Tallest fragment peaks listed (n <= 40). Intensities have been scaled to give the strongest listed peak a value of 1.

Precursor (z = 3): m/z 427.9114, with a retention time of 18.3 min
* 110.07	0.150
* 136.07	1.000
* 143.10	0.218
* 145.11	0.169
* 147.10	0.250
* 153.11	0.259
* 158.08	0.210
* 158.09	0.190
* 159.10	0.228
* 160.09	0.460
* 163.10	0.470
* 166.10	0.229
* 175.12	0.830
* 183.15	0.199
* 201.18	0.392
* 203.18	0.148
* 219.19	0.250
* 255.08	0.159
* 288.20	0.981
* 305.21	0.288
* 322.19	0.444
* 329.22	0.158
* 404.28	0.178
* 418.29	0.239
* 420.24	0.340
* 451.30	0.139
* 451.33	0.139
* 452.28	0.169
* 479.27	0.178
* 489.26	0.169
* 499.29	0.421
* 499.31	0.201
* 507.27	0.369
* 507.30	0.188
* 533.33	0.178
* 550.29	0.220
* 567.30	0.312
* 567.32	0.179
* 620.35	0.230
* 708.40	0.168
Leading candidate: [iTRAQ8plex]-DSLYPLNR (very likely)
Chemical formula: C50[13C]7H92N15[15N]O17 | Monoisotopic mass: 1280.7032 Da | Share of listed intensity explained: 34% | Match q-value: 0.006
Marked peaks:
136.07 → Imm-Y
158.09 → y_1-NH3
175.12 → y_1
305.21 → whole tag
420.24 → b_1
479.27 → a_2
489.26 → b_2-H2O
499.29 → y_4
507.27 → b_2
620.35 → b_3

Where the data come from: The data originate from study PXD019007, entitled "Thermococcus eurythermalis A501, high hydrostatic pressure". Organism of origin: Thermococcus eurythermalis. Sample details: strain: A501; material: cells; medium: Thermococcales rich medium; genome: CP008887-CP008888. The proteins underwent trypsin digestion. Data acquired on TripleTOF 5600.